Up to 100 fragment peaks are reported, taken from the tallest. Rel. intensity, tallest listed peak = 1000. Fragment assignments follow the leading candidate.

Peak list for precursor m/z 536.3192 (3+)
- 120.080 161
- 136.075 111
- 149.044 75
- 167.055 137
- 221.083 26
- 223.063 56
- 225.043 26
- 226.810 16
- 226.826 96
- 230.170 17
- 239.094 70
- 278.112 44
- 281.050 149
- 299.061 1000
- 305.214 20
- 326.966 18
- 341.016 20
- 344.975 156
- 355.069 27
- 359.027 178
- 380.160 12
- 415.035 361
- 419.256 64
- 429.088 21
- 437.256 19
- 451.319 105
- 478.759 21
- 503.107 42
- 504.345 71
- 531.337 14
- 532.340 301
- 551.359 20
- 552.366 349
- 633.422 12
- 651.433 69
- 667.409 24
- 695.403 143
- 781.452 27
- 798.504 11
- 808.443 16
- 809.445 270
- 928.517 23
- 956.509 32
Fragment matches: y1 +K[TMTpro] = 451.319 | y2 +T = 552.366 | y3 +V = 651.433 | y4 +F = 798.504 | b2 +[TMTpro]-GG = 419.256 | b3 +I = 532.340 | b4 +Y = 695.403 | b5 +N = 809.445 | b6 +F = 956.509 | y3-H2O = 633.422 | a3 = 504.345 | a4 = 667.409 | a5 = 781.452 | a6 = 928.517 | Imm-F = 120.080 | Imm-Y = 136.075 | intact tag = 305.214
Peptide call: [TMTpro]-GGIYNFVTK[TMTpro] (prob. 99%)
Mods: a TMTpro tag on the N-terminus and a TMTpro tag on K9 | Elemental formula: C63[13C]14H121N13[15N]4O19 | Mass error: -1.1 ppm | Cleavages seen: 7 of 8 | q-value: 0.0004 | Species: Bdellovibrio bacteriovorus | Observed mass: 1605.936 Da | Order taken from the database: G1-G2

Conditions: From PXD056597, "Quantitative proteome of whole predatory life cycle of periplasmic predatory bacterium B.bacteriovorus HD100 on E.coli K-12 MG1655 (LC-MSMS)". The sample derives from Bdellovibrio bacteriovorus HD100. Sample details: strain: HD100 and K-12 MG1655; material: cell pellet; genotype: wild type; medium: Ca/HEPES buffer. The digesting enzyme was trypsin. Spectrometer: Orbitrap Fusion Lumos.